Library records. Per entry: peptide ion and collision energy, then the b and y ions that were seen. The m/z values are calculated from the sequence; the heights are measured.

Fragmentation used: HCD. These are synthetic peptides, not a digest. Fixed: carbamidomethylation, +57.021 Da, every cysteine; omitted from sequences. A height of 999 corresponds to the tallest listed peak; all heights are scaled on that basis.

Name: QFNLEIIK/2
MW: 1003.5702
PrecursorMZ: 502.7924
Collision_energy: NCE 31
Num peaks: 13
147.113 999 y1
260.197 746 y2
276.134 88 b2
365.229 22 y6^2
373.281 439 y3
390.177 44 b3
438.763 22 y7^2
502.324 834 y4
615.408 461 y5
632.304 44 b5
729.451 823 y6
745.388 22 b6
876.519 198 y7

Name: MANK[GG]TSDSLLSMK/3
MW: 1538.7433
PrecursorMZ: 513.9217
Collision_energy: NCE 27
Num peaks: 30
147.113 280 y1
203.085 380 b2
278.153 200 y2
280.136 70 b4^2
296.180 30 y5^2
317.128 100 b3
330.660 80 b5^2
339.696 40 y6^2
365.185 709 y3
374.176 30 b6^2
397.210 40 y7^2
431.690 70 b7^2
440.726 20 y8^2
475.206 40 b8^2
478.269 999 y4
491.250 30 y9^2
559.266 120 b4
591.353 470 y5
612.319 480 y10^2
631.806 40 b11^2
660.313 240 b5
669.340 559 y11^2
678.385 849 y6
704.859 619 y12^2
747.345 60 b6
793.412 759 y7
880.444 819 y8
949.404 100 b8
981.492 519 y9
1062.488 40 b9

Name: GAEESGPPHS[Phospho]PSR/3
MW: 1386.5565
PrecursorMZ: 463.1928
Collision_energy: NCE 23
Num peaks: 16
129.066 320 b2
175.119 70 y1
258.108 130 b3
332.134 30 y5^2
359.204 90 y3
380.661 60 y6^2
387.151 100 b4
429.187 549 y7^2
457.698 549 y8^2
474.183 80 b5
501.214 999 y9^2
531.205 70 b6
565.735 509 y10^2
630.256 829 y11^2
663.261 50 y5
760.314 50 y6

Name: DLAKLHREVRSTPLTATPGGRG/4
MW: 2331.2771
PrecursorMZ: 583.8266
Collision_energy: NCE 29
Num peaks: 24
222.122 410 y5^2
229.118 50 b2
272.646 80 y6^2
300.155 10 b3
346.183 120 y4
443.236 999 y5
482.272 10 b8^2
501.951 30 b13^3
539.646 110 b14^3
544.284 150 y6
573.328 210 b15^3
597.008 90 b16^3
615.321 110 y7
630.690 90 b17^3
635.685 30 y18^3
653.373 20 b11^2
678.393 60 b6
702.063 280 y20^3
703.897 20 b12^2
716.369 60 y8
808.965 150 b14^2
859.489 140 b15^2
895.008 250 b16^2
945.531 70 b17^2

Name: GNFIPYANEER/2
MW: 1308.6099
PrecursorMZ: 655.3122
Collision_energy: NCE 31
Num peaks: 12
172.072 200 b2
175.119 20 y1
304.162 20 y2
319.140 410 b3
432.224 20 b4
439.704 100 y7^2
496.246 10 y8^2
547.247 20 y4
618.284 30 y5
781.348 40 y6
878.400 999 y7
991.484 40 y8

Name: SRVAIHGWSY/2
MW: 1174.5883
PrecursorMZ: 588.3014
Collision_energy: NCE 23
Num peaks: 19
182.081 30 y1
244.140 30 b2
269.113 210 y2
332.698 90 b6^2
343.209 20 b3
361.209 290 b7^2
414.246 60 b4
454.248 949 b8^2
455.193 70 y3
497.764 999 b9^2
512.214 80 y4
527.330 330 b5
649.273 280 y5
664.389 589 b6
721.410 250 b7
762.357 30 y6
833.394 10 y7
907.490 100 b8
932.462 30 y8

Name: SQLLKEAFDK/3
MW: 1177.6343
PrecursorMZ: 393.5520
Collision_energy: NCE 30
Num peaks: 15
147.113 639 y1
205.108 10 y3^2
216.098 959 b2
240.626 20 y4^2
262.140 699 y2
329.182 250 b3
369.195 460 y6^2
409.208 410 y3
425.737 390 y7^2
442.266 60 b4
480.245 609 y4
482.279 420 y8^2
609.288 979 y5
737.383 999 y6
850.467 330 y7

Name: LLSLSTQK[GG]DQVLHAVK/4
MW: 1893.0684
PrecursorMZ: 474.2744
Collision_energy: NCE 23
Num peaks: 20
147.113 30 y1
227.175 220 b2
314.207 20 b3
397.748 10 y7^2
454.277 30 y4
460.925 20 y11^3
489.935 100 y12^3
527.630 100 y13^3
556.641 999 y14^3
567.361 50 y5
576.330 60 y9^2
583.328 10 b15^3
594.335 270 y15^3
640.359 30 y10^2
666.430 20 y6
690.883 90 y11^2
734.399 719 y12^2
790.941 70 y13^2
794.488 10 y7
834.457 50 y14^2

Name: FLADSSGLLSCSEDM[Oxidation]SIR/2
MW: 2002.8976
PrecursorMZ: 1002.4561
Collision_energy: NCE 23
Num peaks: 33
175.119 100 y1
261.160 120 b2
288.203 10 y2
332.197 60 b3
375.235 70 y3
447.224 120 b4
522.270 80 y4
534.256 70 b5
621.288 50 b6
637.297 100 y5
678.309 100 b7
766.340 60 y6
779.348 30 y14^2
791.393 300 b8
836.861 110 y15^2
853.372 190 y7
872.380 270 y16^2
904.477 400 b9
928.922 10 y17^2
991.509 130 b10
1013.403 330 y8
1100.435 999 y9
1151.540 50 b11
1213.519 529 y10
1326.603 100 y11
1367.615 30 b13
1383.624 180 y12
1470.656 120 y13
1482.642 20 b14
1557.688 80 y14
1672.715 30 y15
1743.752 10 y16
1829.793 20 b17

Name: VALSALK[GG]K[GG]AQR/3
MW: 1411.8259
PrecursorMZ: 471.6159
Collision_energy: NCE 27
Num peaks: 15
171.113 430 b2
175.119 140 y1
284.197 40 b3
303.178 120 y2
374.215 160 y3
429.749 150 y5^2
486.291 310 y6^2
521.809 360 y7^2
565.325 849 y8^2
616.353 320 y4
621.867 999 y9^2
657.386 629 y10^2
858.490 220 y5
971.574 70 y6
1042.612 40 y7

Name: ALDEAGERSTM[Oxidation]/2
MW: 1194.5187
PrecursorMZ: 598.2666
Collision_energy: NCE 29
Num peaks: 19
166.053 220 y1
185.128 500 b2
267.101 60 y2
300.155 350 b3
354.133 20 y3
384.171 30 y7^2
429.198 130 b4
500.235 70 b5
506.206 100 y9^2
510.234 130 y4
557.257 30 b6
639.277 130 y5
696.298 999 y6
767.335 779 y7
842.400 70 b8
896.378 310 y8
929.432 60 b9
1011.405 949 y9
1030.480 120 b10

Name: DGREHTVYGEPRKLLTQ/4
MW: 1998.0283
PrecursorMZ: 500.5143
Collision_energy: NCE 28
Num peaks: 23
147.076 350 y1
248.124 100 y2
298.133 130 b5^2
348.657 270 b6^2
398.191 170 b7^2
428.274 999 y7^2
458.199 10 b4
468.933 10 y12^3
479.723 90 b8^2
508.233 90 b9^2
521.306 40 y9^2
546.950 40 b14^3
572.755 390 b10^2
584.644 80 b15^3
595.258 140 b5
602.838 440 y10^2
618.327 150 b16^3
652.372 160 y11^2
696.306 20 b6
702.896 100 y12^2
795.374 60 b7
855.541 10 y7
1041.605 10 y9